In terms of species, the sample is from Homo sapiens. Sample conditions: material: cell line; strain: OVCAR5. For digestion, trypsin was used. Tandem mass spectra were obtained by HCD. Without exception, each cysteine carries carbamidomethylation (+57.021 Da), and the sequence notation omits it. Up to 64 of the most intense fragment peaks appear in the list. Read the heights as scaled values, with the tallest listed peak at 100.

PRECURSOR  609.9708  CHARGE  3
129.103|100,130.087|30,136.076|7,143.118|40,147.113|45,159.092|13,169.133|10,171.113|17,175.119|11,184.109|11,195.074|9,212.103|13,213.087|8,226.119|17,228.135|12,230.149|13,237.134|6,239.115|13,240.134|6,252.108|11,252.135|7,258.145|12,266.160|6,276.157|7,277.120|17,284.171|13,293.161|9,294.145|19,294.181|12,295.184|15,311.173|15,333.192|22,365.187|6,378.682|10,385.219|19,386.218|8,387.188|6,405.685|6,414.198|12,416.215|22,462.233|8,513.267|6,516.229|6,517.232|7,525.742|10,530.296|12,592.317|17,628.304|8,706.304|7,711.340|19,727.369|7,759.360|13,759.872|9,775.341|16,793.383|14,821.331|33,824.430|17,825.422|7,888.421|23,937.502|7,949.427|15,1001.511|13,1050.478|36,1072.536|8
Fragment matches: y1 +K = 147.113, y2 +H = 284.171, y3 +T = 385.219, y5 +QD = 628.304, y6 +M[Oxidation] = 775.341, y7 +L = 888.421, y8 +L = 1001.511, y9 +A = 1072.536, y13^2+ = 759.360, b2 +NP = 212.103, b3 +V = 311.173, b7^2+ = 378.682, b8^2+ +A = 414.198, y1-H2O = 129.103, y1-NH3 = 130.087, y2-H2O = 266.160, y6-CH4SO = 711.340, y7-CH4SO = 824.430, y13-CH4SO^2+ = 727.369, b2-NH3 = 195.074, b3-H2O = 293.161, b3-NH3 = 294.145, b8-NH3^2+ = 405.685, b9-NH3^2+ = 462.233, a2 = 184.109
Best candidate: NPVHNGHALLM[Oxidation]QDTHK - 99%
Modified residues: oxidation on M11 | Molecular formula: C77H122N26O24S | Matched intensity: 47% | From protein: Bifunctional 3'-phosphoadenosine 5'-phosphosulfate synthase 1 (PAPSS1, O43252) | Order not fixed by the main ion series: N1-P2, H4-H7, Q12-D13
Likely interfering peptide: AVTKDEDEWK, charge 2, m/z 610.79; its peaks: b2 = 171.113, y2 = 333.192, y5 = 706.304, y6 = 821.331, y7 = 949.427, y8 = 1050.478